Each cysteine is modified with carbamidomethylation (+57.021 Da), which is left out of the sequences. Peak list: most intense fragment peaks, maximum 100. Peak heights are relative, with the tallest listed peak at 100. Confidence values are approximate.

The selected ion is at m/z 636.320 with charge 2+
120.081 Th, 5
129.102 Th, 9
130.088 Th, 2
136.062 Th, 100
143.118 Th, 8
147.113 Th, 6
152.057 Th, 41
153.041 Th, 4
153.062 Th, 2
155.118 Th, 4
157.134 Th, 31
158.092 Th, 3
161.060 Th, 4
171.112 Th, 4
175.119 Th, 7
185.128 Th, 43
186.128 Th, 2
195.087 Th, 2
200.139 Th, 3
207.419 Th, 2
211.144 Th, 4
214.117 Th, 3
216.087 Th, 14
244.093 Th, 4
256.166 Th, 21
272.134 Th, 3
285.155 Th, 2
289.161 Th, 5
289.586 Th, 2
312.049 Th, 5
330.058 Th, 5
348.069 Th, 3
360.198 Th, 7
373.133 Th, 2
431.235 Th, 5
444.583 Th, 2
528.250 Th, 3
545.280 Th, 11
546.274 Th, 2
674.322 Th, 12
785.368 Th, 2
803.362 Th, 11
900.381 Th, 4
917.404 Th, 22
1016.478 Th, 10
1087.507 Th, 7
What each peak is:
mz,ion
175.119,y1 +R
289.161,y3 +GG
360.198,y4 +A
431.235,y5 +A
545.280,y6 +N
674.322,y7 +E
803.362,y8 +E
917.404,y9 +N
1016.478,y10 +V
1087.507,y11 +A
185.128,b2 +AL
256.166,b3 +A
158.092,y1-17
272.134,y3-17
528.250,y6-17
900.381,y9-17
157.134,a2
143.118,int AV-28
171.112,int AV
214.117,int VN
244.093,int NE
285.155,int AVN
373.133,int NEE
Call: ALAVNEENAAGGR
Assignment confidence: 0.99
PTMs: none; Chemical formula: C51H86N18O20; Cleavages seen: 10 of 12; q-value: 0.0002

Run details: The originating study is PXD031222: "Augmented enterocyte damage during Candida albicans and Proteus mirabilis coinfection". The study covers Candida albicans and Proteus mirabilis HI4320. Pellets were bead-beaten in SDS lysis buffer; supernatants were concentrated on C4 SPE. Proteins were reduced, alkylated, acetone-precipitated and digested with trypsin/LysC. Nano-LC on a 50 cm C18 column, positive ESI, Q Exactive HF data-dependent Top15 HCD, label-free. Sample details: strain: HI4320; medium: KBM cell culture medium; treatment: none (unconditioned medium); time: 5 h. Peptides were generated by digestion with trypsin. Spectra were acquired on Q Exactive HF.